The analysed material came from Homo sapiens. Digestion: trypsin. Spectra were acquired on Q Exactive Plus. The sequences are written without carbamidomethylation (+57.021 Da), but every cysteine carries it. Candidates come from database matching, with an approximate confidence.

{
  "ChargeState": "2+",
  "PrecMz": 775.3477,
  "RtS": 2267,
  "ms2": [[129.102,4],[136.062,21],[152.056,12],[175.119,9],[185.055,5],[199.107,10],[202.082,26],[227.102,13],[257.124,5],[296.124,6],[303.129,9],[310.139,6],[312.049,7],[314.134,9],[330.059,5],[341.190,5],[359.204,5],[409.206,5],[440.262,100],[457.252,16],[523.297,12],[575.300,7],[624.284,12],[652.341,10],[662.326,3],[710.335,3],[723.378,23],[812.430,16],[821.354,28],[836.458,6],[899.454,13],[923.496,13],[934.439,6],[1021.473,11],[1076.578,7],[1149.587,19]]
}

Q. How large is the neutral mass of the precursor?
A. 1548.681 Da [(m/z − 1.00728) × 2].

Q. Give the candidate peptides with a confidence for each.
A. SNTPESIAET[+79.9663]PPAR 0.99

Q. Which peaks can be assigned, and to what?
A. y1 175.119 | b2-NH3 185.055 | int. TP 199.107 | b2 202.082 | int. PE 227.102 | int. PES-H2O 296.124 | b3 303.129 | int. PES 314.134 | y4 440.262 | y5-H3PO4 523.297 | y11-H3PO4^2+ 575.300 | y11^2+ 624.284 | y6-H3PO4 652.341 | y7-H3PO4 723.378 | y7 821.354 | y8-H3PO4 836.458 | y9-H3PO4 923.496 | y8 934.439 | y9 1021.473 | y11-H3PO4 1149.587

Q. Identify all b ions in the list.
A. b2 and b3.

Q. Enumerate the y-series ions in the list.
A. y1, y4, y7, y8, y9 and y11.